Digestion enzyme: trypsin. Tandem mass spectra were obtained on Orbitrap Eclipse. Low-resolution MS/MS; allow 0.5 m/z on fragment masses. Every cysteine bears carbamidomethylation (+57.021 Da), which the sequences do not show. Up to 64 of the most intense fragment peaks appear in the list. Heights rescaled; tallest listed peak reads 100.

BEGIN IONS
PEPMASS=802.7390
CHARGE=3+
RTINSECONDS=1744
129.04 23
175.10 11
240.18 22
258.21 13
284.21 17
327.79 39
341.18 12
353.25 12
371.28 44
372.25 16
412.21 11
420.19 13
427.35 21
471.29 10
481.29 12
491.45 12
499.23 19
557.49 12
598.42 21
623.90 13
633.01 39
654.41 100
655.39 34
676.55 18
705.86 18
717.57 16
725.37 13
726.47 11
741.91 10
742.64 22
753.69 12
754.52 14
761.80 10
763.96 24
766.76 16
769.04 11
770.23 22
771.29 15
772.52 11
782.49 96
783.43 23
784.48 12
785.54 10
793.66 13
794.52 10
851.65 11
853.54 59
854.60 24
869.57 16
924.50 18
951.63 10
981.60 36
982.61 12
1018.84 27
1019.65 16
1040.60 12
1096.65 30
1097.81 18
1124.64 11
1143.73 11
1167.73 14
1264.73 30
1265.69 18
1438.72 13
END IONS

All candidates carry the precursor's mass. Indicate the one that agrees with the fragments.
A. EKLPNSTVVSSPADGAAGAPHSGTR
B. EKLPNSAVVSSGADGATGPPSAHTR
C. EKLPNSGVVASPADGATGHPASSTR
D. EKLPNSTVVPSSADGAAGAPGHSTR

It's A: EKLPNSTVVSSPADGAAGAPHSGTR.

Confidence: 0.99
Fragment matches: 175.10 y1 | 420.19 y4 | 557.49 y5 | 654.41 y6 | 327.79 y6++ | 725.37 y7 | 782.49 y8 | 853.54 y9 | 427.35 y9++ | 924.50 y10 | 981.60 y11 | 491.45 y11++ | 1096.65 y12 | 1167.73 y13 | 1264.73 y14 | 633.01 y14++ | 676.55 y15++ | 1438.72 y16 | 1018.84 y22++ | 258.21 b2 | 371.28 b3 | 741.91 b15++ | 623.90 y14-H2O++ | 240.18 b2-H2O | 353.25 b3-H2O | 951.63 b9-NH3 | 1124.64 b11-H2O | 869.57 b8 or y19++ | 372.25 b3 isotope | 655.39 y6 isotope | 783.43 y8 isotope | 854.60 y9 isotope | 982.61 y11 isotope | 1097.81 y12 isotope | 1265.69 y14 isotope